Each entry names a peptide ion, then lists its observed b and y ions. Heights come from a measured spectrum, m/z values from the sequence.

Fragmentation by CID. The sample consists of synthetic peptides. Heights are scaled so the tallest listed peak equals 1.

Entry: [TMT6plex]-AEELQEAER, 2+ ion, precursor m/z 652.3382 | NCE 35
252.624|0.020 "y(4)++"
301.207|0.170 "b(1)+"
304.162|0.030 "y(2)+"
375.199|0.510 "y(3)+"
430.250|0.350 "b(2)+"
504.241|0.070 "y(4)+"
559.292|0.770 "b(3)+"
632.300|0.100 "y(5)+"
672.377|0.430 "b(4)+"
745.384|0.570 "y(6)+"
800.435|0.570 "b(5)+"
874.427|0.400 "y(7)+"
929.478|1.000 "b(6)+"
1000.515|0.390 "b(7)+"
1003.469|0.320 "y(8)+"
1129.557|0.730 "b(8)+"

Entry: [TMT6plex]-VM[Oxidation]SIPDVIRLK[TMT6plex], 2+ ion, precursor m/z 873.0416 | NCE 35
329.239|0.100 "b(1)+"
376.276|0.200 "y(1)+"
563.306|0.100 "b(3)+"
676.390|0.400 "b(4)+"
857.613|1.000 "y(5)+"
888.470|0.400 "b(6)+"
1069.693|1.000 "y(7)+"
1269.809|0.100 "y(9)+"
1416.845|0.100 "y(10)+"

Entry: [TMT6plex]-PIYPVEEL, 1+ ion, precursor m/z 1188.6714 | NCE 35
440.307|0.350 "b(2)+"
489.255|0.010 "y(4)+"
586.308|0.060 "y(5)+"
603.370|1.000 "b(3)+"
700.423|0.070 "b(4)+"
749.372|0.070 "y(6)+"
799.492|0.270 "b(5)+"
928.534|0.510 "b(6)+"
1057.577|0.850 "b(7)+"

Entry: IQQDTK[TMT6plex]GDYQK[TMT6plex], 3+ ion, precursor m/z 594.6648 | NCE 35
242.150|0.140 "b(2)+"
334.202|0.020 "y(3)++"
370.208|0.050 "b(3)+"
376.276|0.230 "y(1)+"
420.227|0.010 "y(5)++"
472.274|0.240 "b(6)++"
485.235|0.070 "b(4)+"
500.785|0.040 "b(7)++"
504.334|0.270 "y(2)+"
558.298|0.370 "b(8)++"
586.283|0.610 "b(5)+"
639.830|0.180 "b(9)++"
649.379|0.230 "y(7)++"
667.398|0.310 "y(3)+"
703.859|0.130 "b(10)++"
706.893|0.360 "y(8)++"
770.922|1.000 "y(9)++"
782.425|0.130 "y(4)+"
834.951|0.020 "y(10)++"
839.446|0.260 "y(5)+"
1115.589|0.010 "b(8)+"

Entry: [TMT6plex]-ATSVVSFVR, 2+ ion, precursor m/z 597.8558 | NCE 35
175.119|0.134 "y(1)+"
274.187|0.041 "y(2)+"
301.207|0.233 "b(1)+"
402.255|0.122 "b(2)+"
421.256|0.052 "y(3)+"
447.756|0.017 "y(8)++"
489.287|0.198 "b(3)+"
508.288|0.116 "y(4)+"
588.355|1.000 "b(4)+"
607.356|0.116 "y(5)+"
687.424|0.552 "b(5)+"
706.425|0.128 "y(6)+"
774.456|0.465 "b(6)+"
793.457|0.267 "y(7)+"
894.504|0.582 "y(8)+"
921.524|0.355 "b(7)+"
1020.593|0.436 "b(8)+"